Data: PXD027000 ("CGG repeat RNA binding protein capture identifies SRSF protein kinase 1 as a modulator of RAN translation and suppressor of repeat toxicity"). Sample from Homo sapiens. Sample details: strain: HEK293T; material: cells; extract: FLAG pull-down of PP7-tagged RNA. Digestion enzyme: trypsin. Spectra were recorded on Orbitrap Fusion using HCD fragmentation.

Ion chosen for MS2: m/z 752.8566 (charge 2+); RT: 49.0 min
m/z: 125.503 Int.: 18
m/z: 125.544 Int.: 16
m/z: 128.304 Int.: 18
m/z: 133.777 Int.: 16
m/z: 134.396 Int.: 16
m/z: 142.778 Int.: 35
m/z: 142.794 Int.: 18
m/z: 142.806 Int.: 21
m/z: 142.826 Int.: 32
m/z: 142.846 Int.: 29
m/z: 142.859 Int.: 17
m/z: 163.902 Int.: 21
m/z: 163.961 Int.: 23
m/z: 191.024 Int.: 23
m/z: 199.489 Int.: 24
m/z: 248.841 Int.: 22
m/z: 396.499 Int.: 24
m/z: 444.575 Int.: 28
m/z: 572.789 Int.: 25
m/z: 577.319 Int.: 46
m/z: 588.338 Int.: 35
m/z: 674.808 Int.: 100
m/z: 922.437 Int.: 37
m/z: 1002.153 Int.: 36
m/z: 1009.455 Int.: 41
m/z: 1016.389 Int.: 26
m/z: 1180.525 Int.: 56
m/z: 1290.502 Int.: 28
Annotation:
y6: 577.319
y9: 922.437
y10: 1009.455
y12: 1180.525
y14(2+): 674.808
Proposed sequence: GVPAGNSDTEGGQPGR(+6.02) (fairly high)
Precursor mass error: -1.5 ppm | Matched intensity: 34% | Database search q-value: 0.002 | Protein: Apoptotic chromatin condensation inducer in the nucleus (ACIN1, Q9UKV3)